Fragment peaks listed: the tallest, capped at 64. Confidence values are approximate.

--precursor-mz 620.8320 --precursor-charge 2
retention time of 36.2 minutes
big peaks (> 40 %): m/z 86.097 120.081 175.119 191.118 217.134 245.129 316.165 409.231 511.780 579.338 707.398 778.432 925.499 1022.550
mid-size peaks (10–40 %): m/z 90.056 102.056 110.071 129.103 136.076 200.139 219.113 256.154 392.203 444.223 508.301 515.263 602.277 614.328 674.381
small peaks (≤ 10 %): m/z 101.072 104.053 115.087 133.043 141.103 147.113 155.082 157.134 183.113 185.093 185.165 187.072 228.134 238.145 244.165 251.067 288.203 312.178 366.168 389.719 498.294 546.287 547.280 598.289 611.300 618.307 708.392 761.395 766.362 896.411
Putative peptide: AFPFAQAVPHR - 99%
Calculated monoisotopic mass: 1239.6513 Da
Error: -1.5 ppm
Explained intensity: 75%
Bond coverage: 9 of 10
Protein match: DAGKc domain-containing protein (MXAN_7193, Q1CWB7)
Position in protein: 248-258
Species: Myxococcus xanthus
Observed mass: 1239.649 Da
Order taken from the database: A1-F2
Peak assignments: 409.23 y3, 778.43 y7, 511.78 y9 2+, 217.13 int(FP-CO), 120.08 immonium F, 191.12 a2, 245.13 int(FP), 1022.55 y9, 175.12 y1, 579.34 y5, 707.40 y6, 925.50 y8, 316.17 b3, 508.30 y4, 515.26 int(PFAQA), 219.11 b2, 444.22 int(PFAQ), 110.07 immonium H, 614.33 int(PFAQAV), 392.20 y3-NH3, 101.07 immonium Q, 312.18 y2, 389.72 y7 2+

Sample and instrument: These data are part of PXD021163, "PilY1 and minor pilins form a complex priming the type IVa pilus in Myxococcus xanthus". The sample under study is from Myxococcus xanthus DK 1622. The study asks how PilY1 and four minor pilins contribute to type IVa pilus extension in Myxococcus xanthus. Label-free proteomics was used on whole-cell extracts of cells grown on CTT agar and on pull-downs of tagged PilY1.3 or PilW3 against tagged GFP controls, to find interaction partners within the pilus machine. Cells lysed in 2% SLS at 95 °C, reduced (TCEP), alkylated (iodoacetamide), acetone precipitated, trypsin digested, C18 desalted; nanoLC C18 120 min gradient on Q Exactive Plus, data-dependent MS/MS, label-free quantification (iBAQ). Digestion: trypsin.